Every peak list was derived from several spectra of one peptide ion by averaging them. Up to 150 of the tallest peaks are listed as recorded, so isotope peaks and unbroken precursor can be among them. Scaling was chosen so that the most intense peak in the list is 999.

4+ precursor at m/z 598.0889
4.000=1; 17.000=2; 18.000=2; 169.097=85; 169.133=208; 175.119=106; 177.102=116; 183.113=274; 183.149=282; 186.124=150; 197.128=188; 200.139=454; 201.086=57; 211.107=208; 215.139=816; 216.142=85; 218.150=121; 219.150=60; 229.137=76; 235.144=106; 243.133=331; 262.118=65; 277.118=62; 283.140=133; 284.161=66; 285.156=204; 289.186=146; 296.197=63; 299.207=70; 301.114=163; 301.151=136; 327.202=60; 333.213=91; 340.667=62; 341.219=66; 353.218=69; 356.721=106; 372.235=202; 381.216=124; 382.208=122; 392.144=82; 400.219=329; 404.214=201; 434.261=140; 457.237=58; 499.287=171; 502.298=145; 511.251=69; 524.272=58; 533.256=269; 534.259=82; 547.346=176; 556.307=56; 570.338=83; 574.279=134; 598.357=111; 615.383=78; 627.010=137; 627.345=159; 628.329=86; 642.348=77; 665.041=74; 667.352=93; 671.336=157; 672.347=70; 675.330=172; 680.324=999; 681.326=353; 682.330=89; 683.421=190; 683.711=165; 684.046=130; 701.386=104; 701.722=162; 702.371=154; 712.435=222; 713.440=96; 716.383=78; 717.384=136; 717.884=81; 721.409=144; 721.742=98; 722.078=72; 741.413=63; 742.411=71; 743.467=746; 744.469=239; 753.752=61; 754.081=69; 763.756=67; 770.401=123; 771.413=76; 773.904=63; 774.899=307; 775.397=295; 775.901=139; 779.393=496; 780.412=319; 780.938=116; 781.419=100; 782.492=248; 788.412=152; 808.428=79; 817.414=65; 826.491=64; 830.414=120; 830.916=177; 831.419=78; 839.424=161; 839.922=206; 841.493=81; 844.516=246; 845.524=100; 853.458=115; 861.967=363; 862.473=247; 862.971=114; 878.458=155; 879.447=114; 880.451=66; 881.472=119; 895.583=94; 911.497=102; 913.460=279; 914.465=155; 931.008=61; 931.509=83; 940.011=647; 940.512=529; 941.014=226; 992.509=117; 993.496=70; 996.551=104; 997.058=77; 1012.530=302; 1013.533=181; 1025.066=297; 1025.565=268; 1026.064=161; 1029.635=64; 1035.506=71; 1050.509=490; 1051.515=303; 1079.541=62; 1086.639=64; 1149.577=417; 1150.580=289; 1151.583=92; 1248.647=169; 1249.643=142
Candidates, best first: {"INLGIGVYKDETGK[Carbamidomethyl]TPVLTSVK": 0.60, "INLGIGVYKDE[Carbamidomethyl]TGKTPVLTSVK": 0.20, "INLGIGVYKD[Carbamidomethyl]ETGKTPVLTSVK": 0.15}
Protein: Aspartate aminotransferase (aspC, P00509)
Residues: 29-50
Organism: Escherichia coli
Fragment assignments (best match):
  743.47 y7
  940.01 y17++
  940.51 y17++ iso1
  200.14 a2
  861.97 y15++
  1025.07 y19++
  1025.57 y19++ iso1
  862.47 y15++ iso1
  844.52 y8
  744.47 y7 iso1
  941.01 y17++ iso2
  211.11 b2-NH3
  285.16 int NLG
  372.24 y7++
  547.35 y5
  683.71 y19+++
  1026.06 y19++ iso2
  627.35 y17+++ iso1
  721.41 y20+++
  434.26 y4
  627.01 y17+++
  684.05 y19+++ iso1
  381.22 b4-NH3
  853.46 y15-NH3++
  862.97 y15++ iso2
  996.55 y18++
  911.50 y16++
  845.52 y8 iso1
  721.74 y20+++ iso1
  333.21 y3
  931.51 y17-NH3++
  716.38 y13++
  997.06 y18++ iso1
  722.08 y20+++ iso2
  341.22 b3
  1029.64 y9
  1086.64 y10
  826.49 y8-H2O
  931.01 y17-H2O++
  327.20 int GIGV

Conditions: In terms of species, the sample is from Escherichia coli. Dissociation method: HCD.